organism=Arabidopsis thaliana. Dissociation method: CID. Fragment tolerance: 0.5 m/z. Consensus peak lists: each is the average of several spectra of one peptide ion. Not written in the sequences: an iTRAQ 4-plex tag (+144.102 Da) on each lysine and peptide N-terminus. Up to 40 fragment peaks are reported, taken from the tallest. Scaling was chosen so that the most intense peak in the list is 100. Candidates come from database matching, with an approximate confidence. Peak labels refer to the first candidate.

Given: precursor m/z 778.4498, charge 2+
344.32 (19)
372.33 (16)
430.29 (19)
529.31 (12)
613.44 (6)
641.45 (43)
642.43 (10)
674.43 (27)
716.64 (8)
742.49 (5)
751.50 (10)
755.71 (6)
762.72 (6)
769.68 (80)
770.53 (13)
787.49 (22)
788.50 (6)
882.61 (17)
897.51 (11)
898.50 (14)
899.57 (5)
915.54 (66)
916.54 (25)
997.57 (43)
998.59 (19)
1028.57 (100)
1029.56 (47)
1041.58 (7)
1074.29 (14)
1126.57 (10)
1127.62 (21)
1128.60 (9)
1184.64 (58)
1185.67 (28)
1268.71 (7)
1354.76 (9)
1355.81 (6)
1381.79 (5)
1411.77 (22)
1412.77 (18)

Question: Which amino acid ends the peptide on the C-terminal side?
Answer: R (arginine).

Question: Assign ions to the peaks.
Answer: 430.29 = y4 | 674.43 = y6 +DE | 787.49 = y7 +I | 915.54 = y8 +Q | 1028.57 = y9 +I | 1127.62 = y10 +V | 1184.64 = y11 +G | 1354.76 = y13 +GI | 372.33 = b3 +GGI | 641.45 = b6 +GVI | 882.61 = b8 +QI | 997.57 = b9 +D | 1126.57 = b10 +E | 1268.71 = b12 +AA | 1381.79 = b13 +L | 897.51 = y8-H2O | 898.50 = y8-NH3 | 751.50 = b7-H2O | 344.32 = a3 | 613.44 = a6 | 769.68 = prec-H2O++ | 642.43 = b6 iso1 | 788.50 = y7 iso1 | 899.57 = y8-NH3 iso1 | 916.54 = y8 iso1 | 998.59 = b9 iso1 | 1029.56 = y9 iso1 | 1128.60 = y10 iso1 | 1185.67 = y11 iso1 | 1355.81 = y13 iso1

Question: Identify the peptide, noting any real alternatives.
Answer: GGIGVIQIDEAALR
Estimated probability: 99%

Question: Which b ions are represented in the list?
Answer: b3, b6, b8, b9, b10, b12 and b13.